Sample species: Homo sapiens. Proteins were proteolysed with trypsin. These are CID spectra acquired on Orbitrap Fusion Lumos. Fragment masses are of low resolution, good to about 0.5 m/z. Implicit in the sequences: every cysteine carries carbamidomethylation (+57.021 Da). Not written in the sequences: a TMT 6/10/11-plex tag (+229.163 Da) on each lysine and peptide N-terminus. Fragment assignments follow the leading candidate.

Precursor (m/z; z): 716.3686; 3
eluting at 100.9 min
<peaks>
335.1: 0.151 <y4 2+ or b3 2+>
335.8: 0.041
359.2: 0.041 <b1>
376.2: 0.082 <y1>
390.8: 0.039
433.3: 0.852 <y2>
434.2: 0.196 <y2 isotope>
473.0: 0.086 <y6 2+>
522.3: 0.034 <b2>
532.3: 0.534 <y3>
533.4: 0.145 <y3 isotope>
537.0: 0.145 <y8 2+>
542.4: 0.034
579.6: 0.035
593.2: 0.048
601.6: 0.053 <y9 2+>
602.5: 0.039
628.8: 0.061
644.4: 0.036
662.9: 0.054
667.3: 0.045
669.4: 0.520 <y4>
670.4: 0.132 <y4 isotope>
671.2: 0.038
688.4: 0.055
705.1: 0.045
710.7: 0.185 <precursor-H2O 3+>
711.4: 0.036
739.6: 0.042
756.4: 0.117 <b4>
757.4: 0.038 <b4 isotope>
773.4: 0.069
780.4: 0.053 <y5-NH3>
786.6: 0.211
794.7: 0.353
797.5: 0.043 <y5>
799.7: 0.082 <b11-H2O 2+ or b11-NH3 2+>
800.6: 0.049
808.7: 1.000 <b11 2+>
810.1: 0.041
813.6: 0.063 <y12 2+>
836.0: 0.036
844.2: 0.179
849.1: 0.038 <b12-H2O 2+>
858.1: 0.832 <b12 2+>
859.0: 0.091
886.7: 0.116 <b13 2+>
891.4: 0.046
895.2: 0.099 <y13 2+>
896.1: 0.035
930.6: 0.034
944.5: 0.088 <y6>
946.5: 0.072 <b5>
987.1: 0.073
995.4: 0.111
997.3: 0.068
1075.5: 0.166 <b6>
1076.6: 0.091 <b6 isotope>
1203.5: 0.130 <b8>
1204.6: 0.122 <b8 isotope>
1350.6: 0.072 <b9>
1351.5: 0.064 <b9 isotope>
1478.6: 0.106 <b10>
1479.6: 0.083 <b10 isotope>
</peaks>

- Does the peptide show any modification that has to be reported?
  Yes, report oxidation to kynurenine on W5.

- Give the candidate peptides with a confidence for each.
  EYFSW[Trp->Kynurenin]EGAFQHVGK
ID confidence: strong, 90%

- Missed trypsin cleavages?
  Missed cleavages: none.

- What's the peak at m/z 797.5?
  m/z 797.5: y5, the last 5 residues (QHVGK), charge 1+.

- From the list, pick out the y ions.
  y1, y2, y3, y4, y5, y6, y8, y9, y12 and y13.